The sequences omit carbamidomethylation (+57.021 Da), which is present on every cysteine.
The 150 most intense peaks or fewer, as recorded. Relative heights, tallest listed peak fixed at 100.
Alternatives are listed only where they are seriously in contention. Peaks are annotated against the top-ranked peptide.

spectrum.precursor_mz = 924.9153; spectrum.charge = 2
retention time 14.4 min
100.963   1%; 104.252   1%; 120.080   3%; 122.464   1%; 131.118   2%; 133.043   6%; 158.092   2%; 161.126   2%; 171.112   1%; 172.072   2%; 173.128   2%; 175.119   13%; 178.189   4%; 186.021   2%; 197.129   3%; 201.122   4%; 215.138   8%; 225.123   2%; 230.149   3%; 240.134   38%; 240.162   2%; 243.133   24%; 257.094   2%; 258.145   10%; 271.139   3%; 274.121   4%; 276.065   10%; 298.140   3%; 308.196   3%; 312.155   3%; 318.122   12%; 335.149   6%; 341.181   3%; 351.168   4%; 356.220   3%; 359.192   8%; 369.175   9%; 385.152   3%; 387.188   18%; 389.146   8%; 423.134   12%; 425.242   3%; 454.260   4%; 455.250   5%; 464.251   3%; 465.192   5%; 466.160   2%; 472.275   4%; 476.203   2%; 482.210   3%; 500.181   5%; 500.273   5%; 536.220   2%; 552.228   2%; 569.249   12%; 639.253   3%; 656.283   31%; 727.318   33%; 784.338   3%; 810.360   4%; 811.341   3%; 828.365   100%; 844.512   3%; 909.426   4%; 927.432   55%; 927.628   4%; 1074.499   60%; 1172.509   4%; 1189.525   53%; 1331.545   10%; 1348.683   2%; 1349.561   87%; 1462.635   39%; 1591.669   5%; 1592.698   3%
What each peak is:
- 175.119: y1 +R
- 335.149: y2 +C
- 482.210: y3 +F
- 569.249: y4 +S
- 656.283: y5 +S
- 727.318: y6 +A
- 828.365: y7 +T
- 927.432: y8 +V
- 1074.499: y9 +F
- 1189.525: y10 +D
- 1349.561: y11 +C
- 1462.635: y12 +L
- 1591.669: y13 +E
- 258.145: b3 +GSL
- 387.188: b4 +E
- 500.273: b5 +L
- 158.092: y1-17
- 318.122: y2-17
- 465.192: y3-17
- 552.228: y4-17
- 639.253: y5-17
- 810.360: y7-18
- 811.341: y7-17
- 909.426: y8-18
- 1172.509: y10-17
- 1331.545: y11-18
- 240.134: b3-18
- 369.175: b4-18
- 230.149: a3
- 359.192: a4
- 472.275: a5
- 173.128: SL-28 internal
- 201.122: SL internal
- 215.138: LE-28 internal
- 225.123: LE-18 internal
- 243.133: LE internal
- 274.121: LC internal
- 276.065: CD internal
- 356.220: LEL internal
- 389.146: LCD internal
- 423.134: CDF internal
- 536.220: LCDF internal
- 120.080: F immonium
- 133.043: C(cam) immonium
Proposed peptides:
#1 GSLELCDFVTASSFCR (prob. 0.99)
PTMs: only the fixed ones
Theoretical neutral mass: 1847.8182 Da
Error: -1.2 ppm
Matched intensity: 90%
Bond coverage: 13 of 15
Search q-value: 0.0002
Observed mass: 1847.816 Da
Order taken from the database: G1-L3

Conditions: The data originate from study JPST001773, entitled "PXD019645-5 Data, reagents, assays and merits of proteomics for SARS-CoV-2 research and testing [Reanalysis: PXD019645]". The protease here was trypsin. Data were collected on Orbitrap Fusion Lumos.